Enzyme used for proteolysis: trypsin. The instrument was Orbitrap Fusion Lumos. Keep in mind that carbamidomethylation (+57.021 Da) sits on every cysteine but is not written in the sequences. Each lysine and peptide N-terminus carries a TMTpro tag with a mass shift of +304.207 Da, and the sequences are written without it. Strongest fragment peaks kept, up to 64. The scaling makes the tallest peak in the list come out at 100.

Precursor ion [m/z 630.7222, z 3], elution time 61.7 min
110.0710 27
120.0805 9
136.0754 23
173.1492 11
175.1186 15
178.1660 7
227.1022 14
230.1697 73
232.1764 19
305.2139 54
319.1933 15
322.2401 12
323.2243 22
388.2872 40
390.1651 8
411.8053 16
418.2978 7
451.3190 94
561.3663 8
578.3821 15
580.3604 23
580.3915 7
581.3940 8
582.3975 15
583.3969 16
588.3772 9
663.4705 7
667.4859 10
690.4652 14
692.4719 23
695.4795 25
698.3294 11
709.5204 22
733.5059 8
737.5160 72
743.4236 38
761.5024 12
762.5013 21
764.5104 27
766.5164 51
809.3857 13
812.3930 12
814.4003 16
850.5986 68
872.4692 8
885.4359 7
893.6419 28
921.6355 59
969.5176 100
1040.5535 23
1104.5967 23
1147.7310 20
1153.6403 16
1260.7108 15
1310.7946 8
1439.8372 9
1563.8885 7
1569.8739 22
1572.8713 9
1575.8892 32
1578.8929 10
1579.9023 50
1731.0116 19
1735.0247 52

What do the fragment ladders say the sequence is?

The precursor is at m/z 630.7222, its charge is 3+, and its neutral mass is 1889.145 Da.

y series, reading in from the C-terminus, initial value water plus a proton (19.018):
y1 451.3190: +432.3012 = K(+304.21)
y2 580.3604: +129.0414 = E
y3 743.4236: +163.0632 = Y
y4 872.4692: +129.0456 = E
y5 969.5176: +97.0484 = P
y6 1040.5535: +71.0359 = A
y7 1153.6403: +113.0868 = L/I
Difference between MH+ and the last y ion: 736.51 = K(+304.21) with the terminal +304.21

b ladder (N-terminus first), start = proton (1.007):
b1 737.5160: +736.5087 = K(+304.21) with the terminal +304.21
b2 850.5986: +113.0826 = L/I
b3 921.6355: +71.0369 = A
b5 1147.7310: +226.0955 = a gap consistent with E + P
b6 1310.7946: +163.0636 = Y
b7 1439.8372: +129.0426 = E
How far from the last b ion to MH+ minus water? 432.30 = K(+304.21)

The matching sequence is KLAPEYEK, which has a calculated mass of 1889.144 Da. The mass differences alone cannot distinguish L from I.

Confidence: 0.99
Assigned peaks: {"451.3190": "y1+ +K", "580.3604": "y2+ +E", "743.4236": "y3+ +Y", "872.4692": "y4+ +E", "969.5176": "y5+ +P", "1040.5535": "y6+ +A", "1153.6403": "y7+ +L", "737.5160": "b1+ +K", "850.5986": "b2+ +L", "921.6355": "b3+ +A", "1147.7310": "b5+ +PE", "1310.7946": "b6+ +Y", "1439.8372": "b7+ +E", "709.5204": "a1+", "893.6419": "a3+", "390.1651": "PEY internal", "136.0754": "imm(Y)", "305.2139": "cleaved tag"}